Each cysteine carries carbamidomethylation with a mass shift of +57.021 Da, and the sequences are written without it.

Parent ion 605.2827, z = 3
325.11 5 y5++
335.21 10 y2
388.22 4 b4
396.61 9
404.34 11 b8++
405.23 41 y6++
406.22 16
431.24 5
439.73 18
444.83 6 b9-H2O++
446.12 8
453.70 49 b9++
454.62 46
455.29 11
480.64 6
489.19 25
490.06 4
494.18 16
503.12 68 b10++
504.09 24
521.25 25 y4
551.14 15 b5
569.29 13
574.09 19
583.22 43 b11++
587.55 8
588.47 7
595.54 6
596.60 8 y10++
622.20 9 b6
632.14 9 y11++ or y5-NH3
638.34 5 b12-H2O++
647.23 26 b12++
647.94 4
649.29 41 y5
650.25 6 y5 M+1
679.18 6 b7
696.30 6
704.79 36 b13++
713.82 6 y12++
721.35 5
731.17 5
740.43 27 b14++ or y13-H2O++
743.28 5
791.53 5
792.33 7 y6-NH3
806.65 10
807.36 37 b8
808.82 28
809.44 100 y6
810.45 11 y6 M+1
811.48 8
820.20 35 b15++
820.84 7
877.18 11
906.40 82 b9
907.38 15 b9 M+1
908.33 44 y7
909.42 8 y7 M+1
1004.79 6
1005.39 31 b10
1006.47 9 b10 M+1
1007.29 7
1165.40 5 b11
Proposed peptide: KSTAYAGQVVCQDACR
Confidence: 99%
Modified residues: only the fixed ones; Formula: C73H120N24O26S2; Theoretical neutral mass: 1812.8247 Da; Precursor mass error: +0.9 ppm; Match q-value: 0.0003

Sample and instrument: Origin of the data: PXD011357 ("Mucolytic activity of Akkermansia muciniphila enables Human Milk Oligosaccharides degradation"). Species: Akkermansia muciniphila ATCC BAA-835. Digestion was done with trypsin. Tandem mass spectra were obtained on LTQ Orbitrap by means of CID fragmentation. Fragment m/z values are accurate only to about 0.5.